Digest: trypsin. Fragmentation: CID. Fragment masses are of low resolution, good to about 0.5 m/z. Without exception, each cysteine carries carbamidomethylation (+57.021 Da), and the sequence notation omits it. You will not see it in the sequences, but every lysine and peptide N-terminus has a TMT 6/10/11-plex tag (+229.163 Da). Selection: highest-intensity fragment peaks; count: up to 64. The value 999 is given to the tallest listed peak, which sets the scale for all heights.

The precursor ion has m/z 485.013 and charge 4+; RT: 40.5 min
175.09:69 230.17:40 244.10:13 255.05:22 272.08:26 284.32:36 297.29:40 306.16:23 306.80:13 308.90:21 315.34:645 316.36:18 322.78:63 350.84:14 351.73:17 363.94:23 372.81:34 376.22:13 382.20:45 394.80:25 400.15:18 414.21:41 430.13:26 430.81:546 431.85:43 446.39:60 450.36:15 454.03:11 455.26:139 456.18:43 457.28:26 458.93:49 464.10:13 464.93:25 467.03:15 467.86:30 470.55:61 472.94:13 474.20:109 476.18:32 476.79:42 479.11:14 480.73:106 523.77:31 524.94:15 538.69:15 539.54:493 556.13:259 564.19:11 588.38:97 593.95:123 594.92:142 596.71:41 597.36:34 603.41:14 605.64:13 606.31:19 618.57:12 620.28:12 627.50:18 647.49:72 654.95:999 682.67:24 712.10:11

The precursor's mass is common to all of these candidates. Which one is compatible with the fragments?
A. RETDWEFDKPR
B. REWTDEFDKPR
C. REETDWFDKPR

C fits best.

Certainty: 0.99
Labelled peaks: 175.09 = y1; 272.08 = y2; 315.34 = y3++; 446.39 = y5++; 539.54 = y6++; 647.49 = y8++; 430.81 = b5++; 523.77 = b6++; 654.95 = b8++; 556.13 = b9+++; 480.73 = precursor-H2O++++